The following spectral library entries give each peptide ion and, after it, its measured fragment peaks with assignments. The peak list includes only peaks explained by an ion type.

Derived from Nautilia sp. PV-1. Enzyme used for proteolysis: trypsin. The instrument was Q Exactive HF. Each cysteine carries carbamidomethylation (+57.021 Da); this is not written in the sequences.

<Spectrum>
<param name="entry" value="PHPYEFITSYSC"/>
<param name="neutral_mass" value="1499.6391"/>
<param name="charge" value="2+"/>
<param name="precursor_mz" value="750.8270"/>
<mz_array>266.080 179.048 136.076 771.346 235.118 884.428 537.235 1054.493 1072.502 390.164 624.276 207.124 650.317 248.069 1217.549 133.043 967.463 527.752 429.144 261.122 484.236 251.102 985.472 110.072 1235.564 1322.595</mz_array>
<intensity_array>100.0 86.6 50.2 34.9 34.6 30.2 19.8 16.8 12.2 11.3 10.9 7.1 7.0 7.0 6.2 6.1 5.9 5.6 5.2 5.2 5.1 4.9 4.6 4.3 4.2 3.9</intensity_array>
<assignment>"y(2)" "y(1)" "immonium Y" "b(6)" "b(2)" "b(7)" "int(PYEF)" "b(9)-H2O" "b(9)" "int(PYE)" "b(5)" "a(2)" "int(PYEFI)" "y(2)-H2O" "b(10)-H2O" "immonium C(cam)" "b(8)-H2O" "b(9)-H2O++" "y(3)" "int(PY)" "b(8)-H2O++" "int(SY)" "b(8)" "immonium H" "b(10)" "b(11)"</assignment>
</Spectrum>
Estimated probability: 99%